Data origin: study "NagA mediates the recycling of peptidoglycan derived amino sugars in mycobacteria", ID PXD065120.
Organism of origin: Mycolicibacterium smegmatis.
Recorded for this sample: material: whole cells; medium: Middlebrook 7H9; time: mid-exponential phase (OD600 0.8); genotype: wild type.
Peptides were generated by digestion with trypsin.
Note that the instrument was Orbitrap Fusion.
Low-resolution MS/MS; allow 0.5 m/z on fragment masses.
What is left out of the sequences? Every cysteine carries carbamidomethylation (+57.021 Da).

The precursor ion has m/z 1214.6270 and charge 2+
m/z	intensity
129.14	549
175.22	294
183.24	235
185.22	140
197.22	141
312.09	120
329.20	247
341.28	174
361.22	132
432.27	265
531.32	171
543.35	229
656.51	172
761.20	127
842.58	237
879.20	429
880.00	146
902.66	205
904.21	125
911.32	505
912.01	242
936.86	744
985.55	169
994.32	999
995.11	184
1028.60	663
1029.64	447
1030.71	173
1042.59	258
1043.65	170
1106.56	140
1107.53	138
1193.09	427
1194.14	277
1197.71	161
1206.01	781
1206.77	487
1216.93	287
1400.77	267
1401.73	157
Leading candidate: VLNDDRVFKTPDGEGELTLPGR, probability 0.90
Precursor error: +0.0 ppm | Backbone bonds with an ion: 7 of 21 | Species: Mycolicibacterium smegmatis | Order taken from the database: V1-D5, R6-D12, G13-E14, G15-E16, T18-L19, P20-G21
Interpreted peaks:
129.14	549	none
175.22	294	y1
183.24	235	none
185.22	140	a2
197.22	141	none
312.09	120	none
329.20	247	y3
341.28	174	none
361.22	132	none
432.27	265	none
531.32	171	none
543.35	229	y5
656.51	172	y6
761.20	127	none
842.58	237	y8
879.20	429	none
880.00	146	none
902.66	205	none
904.21	125	none
911.32	505	none
912.01	242	none
936.86	744	y17(2+)
985.55	169	none
994.32	999	y18(2+) or b18(2+)
995.11	184	none
1028.60	663	y10
1029.64	447	y10 iso1
1030.71	173	none
1042.59	258	none
1043.65	170	none
1106.56	140	none
1107.53	138	none
1193.09	427	none
1194.14	277	none
1197.71	161	none
1206.01	781	prec-18(2+)
1206.77	487	none
1216.93	287	none
1400.77	267	b12
1401.73	157	b12 iso1